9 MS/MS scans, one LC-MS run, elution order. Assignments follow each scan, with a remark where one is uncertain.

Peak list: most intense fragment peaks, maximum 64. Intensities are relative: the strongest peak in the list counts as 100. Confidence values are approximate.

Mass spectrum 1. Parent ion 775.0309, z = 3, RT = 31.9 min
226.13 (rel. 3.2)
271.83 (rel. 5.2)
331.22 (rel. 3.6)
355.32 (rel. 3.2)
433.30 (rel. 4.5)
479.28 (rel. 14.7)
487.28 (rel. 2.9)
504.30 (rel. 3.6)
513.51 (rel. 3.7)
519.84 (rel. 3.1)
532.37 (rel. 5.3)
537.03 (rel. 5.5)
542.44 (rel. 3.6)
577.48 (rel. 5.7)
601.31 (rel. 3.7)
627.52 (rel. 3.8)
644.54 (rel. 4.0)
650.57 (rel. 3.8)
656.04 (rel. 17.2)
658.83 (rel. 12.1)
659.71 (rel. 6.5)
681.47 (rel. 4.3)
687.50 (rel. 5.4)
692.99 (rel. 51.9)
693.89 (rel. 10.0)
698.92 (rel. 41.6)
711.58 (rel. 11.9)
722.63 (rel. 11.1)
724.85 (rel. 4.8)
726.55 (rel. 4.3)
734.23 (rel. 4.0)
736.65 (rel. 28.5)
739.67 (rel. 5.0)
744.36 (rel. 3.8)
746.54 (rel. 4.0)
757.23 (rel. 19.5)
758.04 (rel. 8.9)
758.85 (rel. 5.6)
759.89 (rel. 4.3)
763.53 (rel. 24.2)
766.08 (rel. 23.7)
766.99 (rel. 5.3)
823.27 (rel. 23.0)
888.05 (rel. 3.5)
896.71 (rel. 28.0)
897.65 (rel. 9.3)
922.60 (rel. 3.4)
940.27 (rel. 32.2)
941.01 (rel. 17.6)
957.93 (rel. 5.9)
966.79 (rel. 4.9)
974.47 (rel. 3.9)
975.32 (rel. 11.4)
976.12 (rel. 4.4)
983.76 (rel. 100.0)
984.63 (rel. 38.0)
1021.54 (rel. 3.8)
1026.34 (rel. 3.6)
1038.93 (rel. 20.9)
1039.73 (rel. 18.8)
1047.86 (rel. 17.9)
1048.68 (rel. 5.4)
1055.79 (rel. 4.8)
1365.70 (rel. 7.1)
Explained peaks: 542.44 = y4 | 479.28 = y8 2+ | 601.31 = y10 2+ +ED | 658.83 = y11 2+ +N[Deamidated] | 722.63 = y12 2+ +K | 823.27 = y14 2+ +SN | 896.71 = y15 2+ +F | 940.27 = y16 2+ +S | 983.76 = y17 2+ +S | 1047.86 = y18 2+ +Q | 698.92 = y18 3+ | 736.65 = y19 3+ +L | 504.30 = b9 2+ | 734.23 = b13 2+ | 1038.93 = y18-H2O 2+ | 692.99 = y18-H2O 3+ | 975.32 = y17-H2O 2+ or y17-NH3 2+
Interpretation: DLQSSFSNKN[Deamidated]EDTANENRPR
ID confidence: low, 55%
Next best: DLQSSFSNKNEDTANENRPR selected as M+1 (very low, 30%); something unlisted (very low, 15%)

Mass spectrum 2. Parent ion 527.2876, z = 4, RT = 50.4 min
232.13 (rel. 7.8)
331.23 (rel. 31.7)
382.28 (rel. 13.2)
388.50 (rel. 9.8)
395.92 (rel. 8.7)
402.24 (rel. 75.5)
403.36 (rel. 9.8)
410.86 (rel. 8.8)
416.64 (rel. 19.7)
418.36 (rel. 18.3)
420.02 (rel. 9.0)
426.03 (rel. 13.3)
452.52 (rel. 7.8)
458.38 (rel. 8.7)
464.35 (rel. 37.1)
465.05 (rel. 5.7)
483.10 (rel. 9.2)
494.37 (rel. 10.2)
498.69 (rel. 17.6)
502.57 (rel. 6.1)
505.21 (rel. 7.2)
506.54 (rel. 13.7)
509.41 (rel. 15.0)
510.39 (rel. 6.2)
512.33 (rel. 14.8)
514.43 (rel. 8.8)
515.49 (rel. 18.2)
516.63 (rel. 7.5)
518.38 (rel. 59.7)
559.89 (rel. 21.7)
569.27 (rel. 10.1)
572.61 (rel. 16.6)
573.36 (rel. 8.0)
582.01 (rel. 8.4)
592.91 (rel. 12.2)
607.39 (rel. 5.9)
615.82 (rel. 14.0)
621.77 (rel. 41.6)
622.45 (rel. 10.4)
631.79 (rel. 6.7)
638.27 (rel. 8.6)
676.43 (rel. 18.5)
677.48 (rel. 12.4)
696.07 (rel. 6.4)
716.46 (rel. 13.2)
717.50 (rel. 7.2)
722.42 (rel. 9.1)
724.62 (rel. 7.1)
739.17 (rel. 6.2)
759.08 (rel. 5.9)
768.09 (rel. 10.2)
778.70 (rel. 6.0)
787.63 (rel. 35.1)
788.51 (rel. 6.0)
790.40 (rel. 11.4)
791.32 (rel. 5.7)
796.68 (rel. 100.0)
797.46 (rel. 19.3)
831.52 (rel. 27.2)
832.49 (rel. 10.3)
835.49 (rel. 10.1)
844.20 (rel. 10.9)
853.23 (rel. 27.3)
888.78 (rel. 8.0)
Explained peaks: 232.13 = y2 +GR | 331.23 = y3 +V | 402.24 = y4 +A | 515.49 = y5 +L | 716.46 = y8 +GSG | 831.52 = y9 +N[Deamidated] | 621.77 = y19 3+ | 514.43 = b5 | 582.01 = b11 2+ | 638.27 = b12 2+ +L | 696.07 = b13 2+ +N[Deamidated] | 724.62 = b14 2+ +G | 768.09 = b15 2+ +S | 796.68 = b16 2+ +G | 853.23 = b17 2+ +L | 888.78 = b18 2+ +A | 722.42 = b7-H2O | 835.49 = b8-H2O | 759.08 = b15-H2O 2+ | 787.63 = b16-H2O 2+ | 403.36 = y4 iso1 | 516.63 = y5 iso1 | 717.50 = y8 iso1 | 832.49 = y9 iso1
Interpretation: DKAAKPELAHTLN[Deamidated]GSGLAVGR
ID confidence: fairly high, 95%

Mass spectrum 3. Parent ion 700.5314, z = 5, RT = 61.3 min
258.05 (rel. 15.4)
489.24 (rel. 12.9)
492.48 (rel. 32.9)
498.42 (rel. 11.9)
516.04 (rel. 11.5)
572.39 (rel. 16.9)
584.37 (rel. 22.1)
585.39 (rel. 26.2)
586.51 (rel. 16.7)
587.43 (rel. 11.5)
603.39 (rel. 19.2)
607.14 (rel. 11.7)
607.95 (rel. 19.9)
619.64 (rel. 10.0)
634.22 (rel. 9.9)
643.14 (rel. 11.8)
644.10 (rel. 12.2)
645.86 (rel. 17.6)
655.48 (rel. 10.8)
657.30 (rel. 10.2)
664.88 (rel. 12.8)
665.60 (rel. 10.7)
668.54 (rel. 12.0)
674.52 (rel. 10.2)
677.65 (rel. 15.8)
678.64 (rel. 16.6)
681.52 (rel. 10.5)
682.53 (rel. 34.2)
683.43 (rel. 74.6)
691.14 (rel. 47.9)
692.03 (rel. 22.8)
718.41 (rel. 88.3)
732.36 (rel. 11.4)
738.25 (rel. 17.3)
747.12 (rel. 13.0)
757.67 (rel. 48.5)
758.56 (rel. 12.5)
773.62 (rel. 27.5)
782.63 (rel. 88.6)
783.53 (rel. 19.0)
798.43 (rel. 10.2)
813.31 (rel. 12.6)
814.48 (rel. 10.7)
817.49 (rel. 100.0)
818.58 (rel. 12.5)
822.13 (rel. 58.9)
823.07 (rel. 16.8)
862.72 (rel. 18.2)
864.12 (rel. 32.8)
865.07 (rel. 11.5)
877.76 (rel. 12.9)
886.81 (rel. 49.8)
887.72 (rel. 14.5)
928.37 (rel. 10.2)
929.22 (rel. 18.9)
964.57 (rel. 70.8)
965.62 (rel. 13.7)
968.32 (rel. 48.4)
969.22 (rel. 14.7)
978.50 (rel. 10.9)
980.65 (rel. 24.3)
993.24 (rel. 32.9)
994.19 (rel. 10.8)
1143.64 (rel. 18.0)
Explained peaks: 757.67 = y14 2+ | 822.13 = y15 2+ +E | 886.81 = y16 2+ +E | 968.32 = y17 2+ +Y | 817.49 = y22 3+ | 683.43 = b6 | 747.12 = b13 2+ | 782.63 = b14 2+ +A | 864.12 = b15 2+ +Y | 993.24 = b17 2+ +EE | 928.37 = b16 2+ or b24 3+
Interpretation: DKSSHQEVHENNSAYEEIDITHFAEASKGPK selected as M+1
ID confidence: fairly high, 85%
Next best: something unlisted (very low, 15%)

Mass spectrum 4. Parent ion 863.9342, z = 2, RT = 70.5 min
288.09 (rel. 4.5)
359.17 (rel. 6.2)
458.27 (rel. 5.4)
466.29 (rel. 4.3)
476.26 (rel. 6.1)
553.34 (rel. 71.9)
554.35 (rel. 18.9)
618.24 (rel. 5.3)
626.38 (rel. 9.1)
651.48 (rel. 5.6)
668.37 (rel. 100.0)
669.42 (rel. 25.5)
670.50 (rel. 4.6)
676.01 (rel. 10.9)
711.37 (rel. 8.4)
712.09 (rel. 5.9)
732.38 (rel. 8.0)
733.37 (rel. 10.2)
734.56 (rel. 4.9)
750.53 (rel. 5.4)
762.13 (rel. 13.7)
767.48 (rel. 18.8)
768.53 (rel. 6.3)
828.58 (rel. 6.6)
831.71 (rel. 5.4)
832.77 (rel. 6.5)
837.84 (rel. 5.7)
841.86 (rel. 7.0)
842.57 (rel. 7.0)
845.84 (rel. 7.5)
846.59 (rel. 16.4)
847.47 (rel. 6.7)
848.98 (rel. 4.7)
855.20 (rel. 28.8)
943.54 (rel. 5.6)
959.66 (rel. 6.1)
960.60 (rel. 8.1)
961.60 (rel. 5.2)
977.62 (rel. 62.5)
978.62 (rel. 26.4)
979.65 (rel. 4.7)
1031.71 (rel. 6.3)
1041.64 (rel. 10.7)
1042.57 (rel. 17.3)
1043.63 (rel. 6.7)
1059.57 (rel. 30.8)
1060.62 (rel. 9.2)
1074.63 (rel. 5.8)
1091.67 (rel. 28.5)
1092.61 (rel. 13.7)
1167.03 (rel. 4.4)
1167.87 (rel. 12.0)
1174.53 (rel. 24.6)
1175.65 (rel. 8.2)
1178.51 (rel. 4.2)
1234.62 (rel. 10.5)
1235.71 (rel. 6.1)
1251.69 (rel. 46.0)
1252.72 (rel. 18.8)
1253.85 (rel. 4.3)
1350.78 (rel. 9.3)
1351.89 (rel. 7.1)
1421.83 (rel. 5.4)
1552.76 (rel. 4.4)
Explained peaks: 466.29 = y3 +YKR | 553.34 = y4 +S | 668.37 = y5 +N[Deamidated] | 767.48 = y6 +V | 977.62 = y8 +PL | 1091.67 = y9 +N | 1251.69 = y10 +C[Carbamidomethyl] | 626.38 = y10 2+ | 1350.78 = y11 +V | 676.01 = y11 2+ | 1421.83 = y12 +A | 711.37 = y12 2+ | 762.13 = y13 2+ +T | 476.26 = b5 | 847.47 = b8 +C[Carbamidomethyl]NP | 1059.57 = b10 +LV | 1174.53 = b11 +N[Deamidated] | 1552.76 = b14 +SYK | 651.48 = y5-NH3 | 959.66 = y8-H2O | 1074.63 = y9-NH3 | 1234.62 = y10-NH3 | 288.09 = b3-H2O | 359.17 = b4-H2O | 458.27 = b5-H2O | 618.24 = b6-H2O | 732.38 = b7-H2O | 733.37 = b7-NH3 | 943.54 = b9-NH3 | 1041.64 = b10-H2O | 1042.57 = b10-NH3 | 960.60 = b9 or y8-NH3 | 855.20 = parent-H2O 2+ | 554.35 = y4 iso1 | 669.42 = y5 iso1 | 734.56 = b7-NH3 iso1 | 768.53 = y6 iso1 | 978.62 = y8 iso1 | 1043.63 = b10-NH3 iso1 | 1060.62 = b10 iso1 | 1092.61 = y9 iso1 | 1175.65 = b11 iso1 | 1235.71 = y10-NH3 iso1 | 1252.72 = y10 iso1 | 1351.89 = y11 iso1
Interpretation: GFTAVC[Carbamidomethyl]NPLVN[Deamidated]SYKR
ID confidence: high, 98%

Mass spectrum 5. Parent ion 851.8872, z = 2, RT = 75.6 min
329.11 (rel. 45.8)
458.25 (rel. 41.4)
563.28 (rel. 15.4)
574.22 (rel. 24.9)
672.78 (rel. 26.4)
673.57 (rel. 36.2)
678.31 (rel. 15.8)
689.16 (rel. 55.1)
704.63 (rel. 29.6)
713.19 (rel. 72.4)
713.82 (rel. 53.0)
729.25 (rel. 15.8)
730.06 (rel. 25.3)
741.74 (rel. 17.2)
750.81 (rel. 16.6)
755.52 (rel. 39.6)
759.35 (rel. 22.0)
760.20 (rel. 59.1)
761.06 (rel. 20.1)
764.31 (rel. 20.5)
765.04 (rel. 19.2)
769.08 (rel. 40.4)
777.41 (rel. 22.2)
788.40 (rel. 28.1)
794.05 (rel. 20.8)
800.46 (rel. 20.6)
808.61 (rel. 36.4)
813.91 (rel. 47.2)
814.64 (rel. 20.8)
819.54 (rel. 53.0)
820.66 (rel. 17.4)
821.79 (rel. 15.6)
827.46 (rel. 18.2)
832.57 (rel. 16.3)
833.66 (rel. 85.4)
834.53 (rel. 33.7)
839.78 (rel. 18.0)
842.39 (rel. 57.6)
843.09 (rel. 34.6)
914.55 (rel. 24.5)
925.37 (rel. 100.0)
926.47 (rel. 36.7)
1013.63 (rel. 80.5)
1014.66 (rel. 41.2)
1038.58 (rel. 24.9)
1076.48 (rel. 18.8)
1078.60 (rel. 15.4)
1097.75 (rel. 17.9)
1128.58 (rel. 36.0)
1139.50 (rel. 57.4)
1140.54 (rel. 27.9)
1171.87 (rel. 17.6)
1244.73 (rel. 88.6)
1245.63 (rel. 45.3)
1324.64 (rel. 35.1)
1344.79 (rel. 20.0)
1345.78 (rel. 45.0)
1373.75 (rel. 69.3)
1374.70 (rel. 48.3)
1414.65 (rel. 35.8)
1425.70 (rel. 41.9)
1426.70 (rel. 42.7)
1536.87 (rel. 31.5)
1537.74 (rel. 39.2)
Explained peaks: 329.11 = y2 +YM[Oxidation] | 574.22 = y5 +GGM | 689.16 = y6 +N[Deamidated] | 788.40 = y7 +V | 925.37 = y8 +H | 1038.58 = y9 +I | 1139.50 = y10 +T | 1324.64 = y12 +GQ | 1425.70 = y13 +T | 713.19 = y13 2+ | 563.28 = b5 | 777.41 = b7 +TI | 914.55 = b8 +H | 1013.63 = b9 +V | 1128.58 = b10 +N[Deamidated] | 1373.75 = b13 +GGM | 1536.87 = b14 +Y | 769.08 = b14 2+ | 759.35 = b7-H2O | 842.39 = parent-H2O 2+ | 926.47 = y8 iso1 | 1014.66 = b9 iso1 | 1140.54 = y10 iso1 | 1374.70 = b13 iso1 | 1426.70 = y13 iso1
Interpretation: YITGQTIHVN[Deamidated]GGMYM[Oxidation] selected as M+1
ID confidence: fairly high, 90%

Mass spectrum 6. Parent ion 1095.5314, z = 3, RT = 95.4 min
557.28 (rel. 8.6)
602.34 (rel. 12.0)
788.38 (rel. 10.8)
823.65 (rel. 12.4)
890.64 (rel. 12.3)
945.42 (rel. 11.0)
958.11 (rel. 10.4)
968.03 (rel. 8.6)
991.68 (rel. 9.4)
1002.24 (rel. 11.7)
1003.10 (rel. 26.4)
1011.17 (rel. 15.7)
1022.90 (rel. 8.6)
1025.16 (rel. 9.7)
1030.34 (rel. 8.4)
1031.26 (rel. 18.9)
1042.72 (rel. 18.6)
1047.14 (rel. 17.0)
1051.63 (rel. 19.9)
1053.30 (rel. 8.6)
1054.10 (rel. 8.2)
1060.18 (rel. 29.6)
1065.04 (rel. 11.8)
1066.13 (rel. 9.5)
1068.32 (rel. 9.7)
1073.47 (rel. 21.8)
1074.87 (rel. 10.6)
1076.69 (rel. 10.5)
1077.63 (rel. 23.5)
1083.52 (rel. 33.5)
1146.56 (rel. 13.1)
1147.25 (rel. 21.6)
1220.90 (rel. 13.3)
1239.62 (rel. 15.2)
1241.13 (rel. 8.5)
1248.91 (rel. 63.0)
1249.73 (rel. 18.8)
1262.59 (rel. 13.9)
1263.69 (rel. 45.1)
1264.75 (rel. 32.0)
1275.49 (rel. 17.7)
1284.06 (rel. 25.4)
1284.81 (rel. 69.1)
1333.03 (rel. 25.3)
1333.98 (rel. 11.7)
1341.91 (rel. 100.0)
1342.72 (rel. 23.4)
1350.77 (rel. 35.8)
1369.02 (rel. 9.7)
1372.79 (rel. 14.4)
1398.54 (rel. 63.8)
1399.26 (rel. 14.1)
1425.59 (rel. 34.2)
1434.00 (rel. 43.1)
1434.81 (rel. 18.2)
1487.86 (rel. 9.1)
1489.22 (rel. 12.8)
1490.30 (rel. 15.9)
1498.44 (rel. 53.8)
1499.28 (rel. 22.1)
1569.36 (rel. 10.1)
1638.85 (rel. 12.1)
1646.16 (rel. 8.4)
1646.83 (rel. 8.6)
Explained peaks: 890.64 = y8 | 1263.69 = y11 +PFE | 1350.77 = y12 +S | 1487.86 = y13 +H | 823.65 = y15 2+ +AS | 1003.10 = y18 2+ +MID | 1146.56 = y21 2+ +TSV | 1248.91 = y23 2+ +GF | 1284.06 = y24 2+ +A | 1341.91 = y25 2+ +D | 1398.54 = y26 2+ +I | 1434.00 = y27 2+ +A | 1498.44 = y28 2+ +E | 602.34 = b5 | 788.38 = b7 +DA | 1638.85 = b15 | 1011.17 = b19 2+ | 1369.02 = b25 2+ | 1569.36 = b29 2+ | 1264.75 = y11 iso1
Interpretation: C[Carbamidomethyl]KEAIDAGFTSVMIDASHSPFEENVATTKK selected as M+1
ID confidence: high, 99%

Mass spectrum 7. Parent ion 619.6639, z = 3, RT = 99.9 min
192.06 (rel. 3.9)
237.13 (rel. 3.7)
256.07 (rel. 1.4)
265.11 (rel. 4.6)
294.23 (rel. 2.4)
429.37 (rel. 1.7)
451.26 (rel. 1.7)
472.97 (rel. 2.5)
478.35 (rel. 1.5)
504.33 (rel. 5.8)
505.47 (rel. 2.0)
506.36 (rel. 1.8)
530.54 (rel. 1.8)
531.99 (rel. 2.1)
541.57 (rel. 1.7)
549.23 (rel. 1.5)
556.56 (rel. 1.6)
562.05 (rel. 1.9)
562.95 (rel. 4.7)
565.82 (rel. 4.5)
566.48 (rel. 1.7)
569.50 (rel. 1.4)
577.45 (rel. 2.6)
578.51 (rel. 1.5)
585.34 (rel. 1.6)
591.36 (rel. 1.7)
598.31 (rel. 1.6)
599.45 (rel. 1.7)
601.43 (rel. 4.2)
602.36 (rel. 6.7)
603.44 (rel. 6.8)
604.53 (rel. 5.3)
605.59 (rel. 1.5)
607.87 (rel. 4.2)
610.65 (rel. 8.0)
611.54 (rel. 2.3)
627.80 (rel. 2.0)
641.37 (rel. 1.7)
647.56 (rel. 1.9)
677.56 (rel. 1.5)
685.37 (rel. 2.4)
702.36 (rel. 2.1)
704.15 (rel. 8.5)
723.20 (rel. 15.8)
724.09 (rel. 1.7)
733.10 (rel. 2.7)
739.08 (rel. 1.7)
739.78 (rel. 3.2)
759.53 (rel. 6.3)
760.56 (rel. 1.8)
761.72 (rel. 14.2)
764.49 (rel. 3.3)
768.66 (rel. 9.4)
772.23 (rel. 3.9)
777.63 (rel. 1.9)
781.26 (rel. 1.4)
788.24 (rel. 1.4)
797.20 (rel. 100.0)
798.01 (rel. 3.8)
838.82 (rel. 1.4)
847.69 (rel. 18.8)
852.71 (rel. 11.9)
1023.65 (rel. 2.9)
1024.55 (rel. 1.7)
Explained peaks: 504.33 = y4 | 603.44 = y5 +V | 702.36 = y6 +V | 759.53 = y7 +G | 472.97 = y8 2+ +K[Carbamidomethyl] | 565.82 = y10 2+ +AD | 704.15 = y12 2+ +YL | 761.72 = y13 2+ +D | 797.20 = y14 2+ +A | 847.69 = y15 2+ +T | 265.11 = b2 +YT | 627.80 = b11 2+ | 685.37 = y6-NH3 | 237.13 = a2 | 505.47 = y4 iso1 | 760.56 = y7 iso1
Interpretation: YTADYLADK[Carbamidomethyl]GVVPFLK
ID confidence: medium, 80%
Next best: YTADYLAD[Carbamidomethyl]KGVVPFLK (very low, 10%)

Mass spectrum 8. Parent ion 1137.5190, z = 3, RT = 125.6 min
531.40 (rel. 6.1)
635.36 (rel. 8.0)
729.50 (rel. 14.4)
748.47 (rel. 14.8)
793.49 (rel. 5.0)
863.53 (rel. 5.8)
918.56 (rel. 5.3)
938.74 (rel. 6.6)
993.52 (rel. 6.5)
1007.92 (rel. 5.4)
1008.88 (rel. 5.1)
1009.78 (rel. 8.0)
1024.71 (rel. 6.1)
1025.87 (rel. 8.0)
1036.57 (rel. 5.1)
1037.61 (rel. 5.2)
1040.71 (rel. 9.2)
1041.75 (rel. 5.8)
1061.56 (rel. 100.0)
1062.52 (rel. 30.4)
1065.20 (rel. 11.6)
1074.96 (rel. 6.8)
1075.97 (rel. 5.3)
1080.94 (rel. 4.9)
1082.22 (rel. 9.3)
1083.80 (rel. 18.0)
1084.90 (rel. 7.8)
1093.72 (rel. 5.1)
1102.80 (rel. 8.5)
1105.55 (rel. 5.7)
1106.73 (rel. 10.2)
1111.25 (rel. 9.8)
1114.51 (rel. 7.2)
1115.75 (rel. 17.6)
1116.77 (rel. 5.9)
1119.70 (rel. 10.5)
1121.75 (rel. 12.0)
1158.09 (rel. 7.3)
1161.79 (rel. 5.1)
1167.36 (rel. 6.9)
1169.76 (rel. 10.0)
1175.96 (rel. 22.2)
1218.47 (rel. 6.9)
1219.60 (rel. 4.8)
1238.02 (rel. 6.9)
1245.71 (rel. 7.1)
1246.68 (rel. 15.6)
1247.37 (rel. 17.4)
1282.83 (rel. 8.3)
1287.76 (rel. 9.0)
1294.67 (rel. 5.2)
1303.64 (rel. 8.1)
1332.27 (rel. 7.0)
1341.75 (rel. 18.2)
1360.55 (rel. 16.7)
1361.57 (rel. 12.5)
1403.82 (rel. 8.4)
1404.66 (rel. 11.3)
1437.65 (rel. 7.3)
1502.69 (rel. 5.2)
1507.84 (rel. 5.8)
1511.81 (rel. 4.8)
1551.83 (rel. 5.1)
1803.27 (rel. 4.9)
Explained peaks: 635.36 = y5 | 748.47 = y6 +L | 863.53 = y7 +D | 1061.56 = y9 +PT | 531.40 = y9 2+ | 1245.71 = y11 +LA | 1507.84 = y13 +FD | 1007.92 = y18 2+ | 1065.20 = y19 2+ +N | 1121.75 = y20 2+ +L | 1341.75 = y24 2+ | 729.50 = b6 | 1040.71 = b9 +PTL | 1169.76 = b10 +E | 1282.83 = b11 +L | 1511.81 = b13 +ND | 1025.87 = b18 2+ | 1083.80 = b19 2+ +D | 1175.96 = b21 2+ +LA | 1332.27 = b24 2+ +PTD | 1041.75 = b9 iso1 | 1062.52 = y9 iso1
Interpretation: [Carbamidomethyl]-LDEKGEPTLELNDDGGYFDLAPTDLGENC[Carbamidomethyl]R
ID confidence: very low, 20%
Next best: LDEK[Carbamidomethyl]GEPTLELNDDGGYFDLAPTDLGENC[Carbamidomethyl]R (very low, 5%); something unlisted (medium, 75%)

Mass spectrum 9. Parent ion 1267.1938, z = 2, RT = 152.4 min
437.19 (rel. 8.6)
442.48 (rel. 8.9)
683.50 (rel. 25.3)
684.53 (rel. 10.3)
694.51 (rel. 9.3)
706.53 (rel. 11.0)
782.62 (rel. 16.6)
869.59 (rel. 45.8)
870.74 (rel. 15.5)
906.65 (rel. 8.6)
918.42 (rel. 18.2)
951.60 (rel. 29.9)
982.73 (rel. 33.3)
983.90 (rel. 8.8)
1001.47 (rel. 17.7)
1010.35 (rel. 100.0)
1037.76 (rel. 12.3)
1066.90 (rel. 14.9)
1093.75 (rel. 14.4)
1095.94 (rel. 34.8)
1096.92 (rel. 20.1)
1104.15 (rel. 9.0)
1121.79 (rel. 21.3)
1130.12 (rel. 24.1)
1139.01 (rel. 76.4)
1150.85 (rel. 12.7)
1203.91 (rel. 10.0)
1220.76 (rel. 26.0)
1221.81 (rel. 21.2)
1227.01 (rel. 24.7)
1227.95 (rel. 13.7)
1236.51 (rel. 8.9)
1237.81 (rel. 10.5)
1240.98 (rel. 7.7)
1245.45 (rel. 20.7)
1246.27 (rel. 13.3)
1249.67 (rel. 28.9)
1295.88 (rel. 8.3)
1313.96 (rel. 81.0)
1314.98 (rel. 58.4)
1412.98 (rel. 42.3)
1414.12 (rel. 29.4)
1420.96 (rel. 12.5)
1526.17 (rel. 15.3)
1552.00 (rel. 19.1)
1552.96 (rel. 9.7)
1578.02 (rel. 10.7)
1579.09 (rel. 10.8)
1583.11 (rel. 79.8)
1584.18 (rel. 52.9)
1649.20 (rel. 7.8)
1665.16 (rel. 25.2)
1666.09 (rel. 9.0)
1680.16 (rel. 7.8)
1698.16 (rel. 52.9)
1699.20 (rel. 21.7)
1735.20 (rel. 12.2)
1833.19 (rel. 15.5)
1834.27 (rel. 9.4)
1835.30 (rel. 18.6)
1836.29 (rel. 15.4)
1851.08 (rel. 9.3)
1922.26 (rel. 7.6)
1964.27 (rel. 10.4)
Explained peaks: 442.48 = y4 | 683.50 = y6 +LQ | 782.62 = y7 +V | 869.59 = y8 +S | 982.73 = y9 +L | 1095.94 = y10 +L | 1227.01 = y11 +M | 1313.96 = y12 +S | 1412.98 = y13 +V | 1526.17 = y14 +L | 1583.11 = y15 +G | 1698.16 = y16 +D | 1835.30 = y17 +H | 918.42 = y17 2+ | 1922.26 = y18 +S | 1010.35 = y19 2+ +P | 1066.90 = y20 2+ +L | 1139.01 = y22 2+ +GS | 951.60 = b9 | 1121.79 = b11 +GL | 1220.76 = b12 +V | 1552.00 = b15 +SML | 1665.16 = b16 +L | 1851.08 = b18 +SV | 1964.27 = b19 +L | 1295.88 = y12-H2O | 1680.16 = y16-H2O | 1420.96 = b14-H2O | 1833.19 = b18-H2O | 1093.75 = a11 | 684.53 = y6 iso1 | 870.74 = y8 iso1 | 983.90 = y9 iso1 | 1096.92 = y10 iso1 | 1221.81 = b12 iso1 | 1227.95 = y11 iso1 | 1314.98 = y12 iso1 | 1414.12 = y13 iso1 | 1552.96 = b15 iso1 | 1584.18 = y15 iso1 | 1666.09 = b16 iso1 | 1699.20 = y16 iso1 | 1834.27 = b18-H2O iso1 | 1836.29 = y17 iso1
Interpretation: [Carbamidomethyl]-TVGSLPSHDGLVSMLLSVLQAPVR
ID confidence: medium, 65%
Next best: something unlisted (very low, 35%)

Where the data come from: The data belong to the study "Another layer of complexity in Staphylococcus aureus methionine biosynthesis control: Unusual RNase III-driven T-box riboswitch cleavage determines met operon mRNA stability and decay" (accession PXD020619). Sample: Staphylococcus aureus subsp. aureus str. Newman. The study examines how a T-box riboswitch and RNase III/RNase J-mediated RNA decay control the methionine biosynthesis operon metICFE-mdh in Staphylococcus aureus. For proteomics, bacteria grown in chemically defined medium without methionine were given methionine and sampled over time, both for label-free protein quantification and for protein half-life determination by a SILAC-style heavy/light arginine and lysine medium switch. Conditions of this sample: strain: Newman; material: cells; medium: chemically defined medium without methionine; treatment: methionine addition after methionine deprivation; dose: 10 mM methionine; time: 60 min after methionine addition; method: Orbitrap Elite, label-free. Proteolysis: trypsin. The method of fragmentation was CID. Fragment tolerance: 0.5 m/z.